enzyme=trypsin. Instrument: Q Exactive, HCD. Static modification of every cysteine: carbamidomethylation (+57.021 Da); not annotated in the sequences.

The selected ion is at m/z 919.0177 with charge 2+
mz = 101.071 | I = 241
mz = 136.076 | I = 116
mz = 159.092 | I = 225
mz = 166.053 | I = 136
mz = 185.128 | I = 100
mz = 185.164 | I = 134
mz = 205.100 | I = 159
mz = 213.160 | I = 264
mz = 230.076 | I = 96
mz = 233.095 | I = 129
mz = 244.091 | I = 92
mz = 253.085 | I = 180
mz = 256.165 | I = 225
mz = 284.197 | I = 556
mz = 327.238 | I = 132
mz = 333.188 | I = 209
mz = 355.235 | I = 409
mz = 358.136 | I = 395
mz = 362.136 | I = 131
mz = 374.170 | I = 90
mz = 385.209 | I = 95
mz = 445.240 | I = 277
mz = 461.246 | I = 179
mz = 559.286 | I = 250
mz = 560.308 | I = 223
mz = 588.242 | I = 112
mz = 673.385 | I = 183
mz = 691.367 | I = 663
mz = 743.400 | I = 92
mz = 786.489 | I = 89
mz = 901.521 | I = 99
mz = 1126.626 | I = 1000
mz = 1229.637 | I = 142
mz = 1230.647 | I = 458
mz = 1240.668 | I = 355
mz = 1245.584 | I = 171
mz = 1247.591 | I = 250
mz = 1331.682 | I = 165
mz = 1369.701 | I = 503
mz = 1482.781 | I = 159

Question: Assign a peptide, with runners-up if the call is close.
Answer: VIAAIENPQDIIVQSAR
Estimated confidence: almost certain

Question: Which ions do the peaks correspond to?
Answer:
* 1126.626 = y_10
* 284.197 = b_3
* 1369.701 = y_12
* 355.235 = b_4
* 1240.668 = y_11
* 213.160 = b_2
* 101.071 = Q immonium
* 256.165 = internal IAA
* 560.308 = y_5
* 333.188 = y_3
* 461.246 = y_4
* 1482.781 = y_13
* 185.164 = a_2
* 327.238 = a_4
* 185.128 = internal IA
* 901.521 = y_8
* 385.209 = internal AAIE
* 244.091 = internal EN
* 786.489 = y_7

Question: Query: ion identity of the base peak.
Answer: It is y_10 at m/z 1126.626: the last 10 residues (PQDIIVQSAR), charge 1+.

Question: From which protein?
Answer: Small ribosomal subunit protein uS2 (LOC112290941, A0A2K1JHY8), residues 55 to 71; the same sequence is also encoded elsewhere (other genes: 3).

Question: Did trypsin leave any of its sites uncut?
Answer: No.